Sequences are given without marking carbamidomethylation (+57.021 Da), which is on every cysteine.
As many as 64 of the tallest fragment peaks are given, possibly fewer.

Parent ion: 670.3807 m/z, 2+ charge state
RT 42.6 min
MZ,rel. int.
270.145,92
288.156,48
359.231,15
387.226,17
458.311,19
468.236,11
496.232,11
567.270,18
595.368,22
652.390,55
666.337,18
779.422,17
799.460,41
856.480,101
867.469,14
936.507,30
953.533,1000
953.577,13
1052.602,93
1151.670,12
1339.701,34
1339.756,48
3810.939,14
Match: TSVVPGFGHAVLR, firm, 99%
Formula: C61H98N18O16
Calculated mass: 1338.7408 Da
Error: +4.5 ppm
Intensity explained: 93%
Backbone bonds with an ion: 8 of 12
Matched peaks: 270.145 b(3)-H2O | 288.156 b(3) | 359.231 a(4) | 387.226 b(4) | 458.311 y(4) | 496.232 int PGFGH | 567.270 int PGFGHA | 595.368 y(5) | 652.390 y(6) | 799.460 y(7) | 856.480 y(8) | 936.507 y(9)-NH3 | 953.533 y(9) | 1052.602 y(10) | 1151.670 y(11) | 1339.756 parent

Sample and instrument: Species sampled: Adineta vaga. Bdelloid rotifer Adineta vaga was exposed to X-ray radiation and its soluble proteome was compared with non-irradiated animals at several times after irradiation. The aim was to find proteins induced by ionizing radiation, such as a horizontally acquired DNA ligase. Sample details: material: whole animal soluble protein extract. Proteins were subjected to digestion with trypsin. MS/MS acquired on timsTOF Pro.